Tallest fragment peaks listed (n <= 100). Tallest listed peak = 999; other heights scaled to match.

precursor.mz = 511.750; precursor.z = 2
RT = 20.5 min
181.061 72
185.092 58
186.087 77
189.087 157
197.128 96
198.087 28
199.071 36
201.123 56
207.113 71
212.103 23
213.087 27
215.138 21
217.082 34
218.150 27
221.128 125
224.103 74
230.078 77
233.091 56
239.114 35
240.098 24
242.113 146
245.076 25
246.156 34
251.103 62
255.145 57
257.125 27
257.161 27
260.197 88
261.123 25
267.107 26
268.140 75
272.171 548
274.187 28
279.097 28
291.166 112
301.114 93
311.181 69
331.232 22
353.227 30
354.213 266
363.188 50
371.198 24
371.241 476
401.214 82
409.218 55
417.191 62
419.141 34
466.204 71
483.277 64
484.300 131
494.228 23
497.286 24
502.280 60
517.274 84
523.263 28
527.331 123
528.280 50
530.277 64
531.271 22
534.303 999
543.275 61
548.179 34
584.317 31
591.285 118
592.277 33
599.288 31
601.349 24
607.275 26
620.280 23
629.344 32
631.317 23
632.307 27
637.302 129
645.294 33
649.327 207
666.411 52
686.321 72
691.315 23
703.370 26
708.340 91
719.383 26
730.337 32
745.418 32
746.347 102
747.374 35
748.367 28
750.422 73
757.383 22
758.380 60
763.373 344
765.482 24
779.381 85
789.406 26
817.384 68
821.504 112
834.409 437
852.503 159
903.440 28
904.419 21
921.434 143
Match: TSANDYPVR
Est. probability: 99%
Mods: none; Intensity explained: 48%; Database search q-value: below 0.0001; Protein's organism: Leishmania mexicana; Observed mass: 1021.485 Da; Residues the ladder does not order: V8-R9
Annotation:
186.087 int. AN
189.087 b2
197.128 int. PV
230.078 int. ND
242.113 b3-H2O
251.103 int. DY-CO
257.161 y2-NH3
261.123 int. YP
274.187 y2
279.097 int. DY
301.114 int. AND
353.227 y3-H2O
354.213 y3-NH3
371.241 y3
517.274 y4-NH3
534.303 y4
631.317 y5-H2O
632.307 y5-NH3
649.327 y5
746.347 y6-NH3
763.373 y6
817.384 y7-NH3
834.409 y7
903.440 y8-H2O
904.419 y8-NH3
921.434 y8

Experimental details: The biological source of the sample is Leishmania mexicana MHOM/GT/2001/U1103. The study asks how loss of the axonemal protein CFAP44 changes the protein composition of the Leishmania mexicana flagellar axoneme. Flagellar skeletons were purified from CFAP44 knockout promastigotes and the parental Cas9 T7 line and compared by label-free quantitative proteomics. Sample details: strain: MHOM/GT/2001/U1103 Cas9 T7; material: flagellar skeletons (axonemes) of promastigotes; genotype: parental (Cas9 T7); extract: detergent- and salt-insoluble flagellar skeleton fraction. Protein cleavage by trypsin. Spectra from Q Exactive, fragmentation method HCD.